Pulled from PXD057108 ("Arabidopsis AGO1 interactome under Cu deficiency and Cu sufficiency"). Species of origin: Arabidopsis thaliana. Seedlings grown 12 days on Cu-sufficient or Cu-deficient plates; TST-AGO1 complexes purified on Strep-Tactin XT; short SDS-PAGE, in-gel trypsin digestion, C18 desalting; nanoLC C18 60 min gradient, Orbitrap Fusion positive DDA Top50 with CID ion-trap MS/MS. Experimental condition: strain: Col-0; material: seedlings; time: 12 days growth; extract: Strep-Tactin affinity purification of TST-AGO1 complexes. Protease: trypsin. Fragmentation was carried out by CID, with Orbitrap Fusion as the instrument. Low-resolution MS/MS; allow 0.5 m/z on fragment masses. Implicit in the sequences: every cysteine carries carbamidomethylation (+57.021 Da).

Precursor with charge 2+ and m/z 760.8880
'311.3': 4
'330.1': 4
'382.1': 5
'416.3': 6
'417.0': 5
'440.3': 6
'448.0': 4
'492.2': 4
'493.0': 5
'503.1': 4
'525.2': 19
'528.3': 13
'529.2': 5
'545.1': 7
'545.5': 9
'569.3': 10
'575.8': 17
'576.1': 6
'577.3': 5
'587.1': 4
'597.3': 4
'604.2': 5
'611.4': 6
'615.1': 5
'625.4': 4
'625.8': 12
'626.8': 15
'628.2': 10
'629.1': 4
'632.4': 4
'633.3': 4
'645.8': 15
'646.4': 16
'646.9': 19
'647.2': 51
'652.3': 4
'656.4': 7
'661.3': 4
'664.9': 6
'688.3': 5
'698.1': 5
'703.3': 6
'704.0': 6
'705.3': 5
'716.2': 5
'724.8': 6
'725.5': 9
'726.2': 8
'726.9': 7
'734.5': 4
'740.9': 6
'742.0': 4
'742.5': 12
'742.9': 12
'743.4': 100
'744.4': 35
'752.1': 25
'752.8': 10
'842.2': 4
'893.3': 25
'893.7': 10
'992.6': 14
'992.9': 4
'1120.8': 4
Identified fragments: 752.1 -> prec-H2O²⁺, 893.3 -> y10, 992.6 -> y11, 628.2 -> b6, 725.5 -> y15²⁺, 611.4 -> b6-NH3, 688.3 -> y8-NH3, 629.1 -> b6+i
First choice: AQSNKVSTGASSNAAK
Reliability: fairly high
Chemical formula: C60H105N21O25; Theoretical neutral mass: 1519.7590 Da; Mass error: +1.6 ppm; Bond coverage: 3 of 15; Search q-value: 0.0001